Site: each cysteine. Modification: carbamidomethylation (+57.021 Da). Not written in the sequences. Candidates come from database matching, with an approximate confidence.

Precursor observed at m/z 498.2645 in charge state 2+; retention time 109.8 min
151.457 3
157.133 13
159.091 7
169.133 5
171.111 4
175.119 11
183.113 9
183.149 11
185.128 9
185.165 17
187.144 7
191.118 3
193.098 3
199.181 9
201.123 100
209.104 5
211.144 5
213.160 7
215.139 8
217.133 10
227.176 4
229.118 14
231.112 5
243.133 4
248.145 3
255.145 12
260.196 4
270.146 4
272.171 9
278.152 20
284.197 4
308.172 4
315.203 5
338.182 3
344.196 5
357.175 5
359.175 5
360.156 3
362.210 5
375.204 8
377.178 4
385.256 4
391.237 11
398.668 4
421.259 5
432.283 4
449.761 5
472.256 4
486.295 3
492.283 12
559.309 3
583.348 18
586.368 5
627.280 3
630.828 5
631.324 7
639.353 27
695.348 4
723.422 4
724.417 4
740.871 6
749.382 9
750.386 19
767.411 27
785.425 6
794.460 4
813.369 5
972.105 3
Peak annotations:
278.15  y2 +MK
391.24  y3 +I
492.28  y4 +T
639.35  y5 +F
767.41  y6 +Q
229.12  b2 +DL
357.18  b3 +Q
750.39  y6-NH3
375.20  y6-H2O 2+
201.12  a2
187.14  internal-TI-CO
215.14  internal-TI
377.18  internal-QFT
Hits:
1. DLQFTIMK [99%]
Modifications: none | Formula: C45H74N10O13S | Monoisotopic mass: 994.5158 Da | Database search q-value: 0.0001 | Species: Aquifex aeolicus | Order not fixed by the main ion series: D1-L2, M7-K8

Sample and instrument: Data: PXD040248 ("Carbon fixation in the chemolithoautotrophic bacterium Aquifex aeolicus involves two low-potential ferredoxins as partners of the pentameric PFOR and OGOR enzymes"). The material is from Aquifex aeolicus. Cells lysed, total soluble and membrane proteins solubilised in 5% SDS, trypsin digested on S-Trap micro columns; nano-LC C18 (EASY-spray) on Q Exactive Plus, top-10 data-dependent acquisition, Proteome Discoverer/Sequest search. Experimental condition: strain: VF5; material: cells; medium: SME mineral medium with thiosulfate under H2/CO2; time: late exponential phase; extract: total protein extract (5% SDS), S-Trap digestion. Protein digestion was performed with trypsin. Tandem mass spectra were obtained by HCD.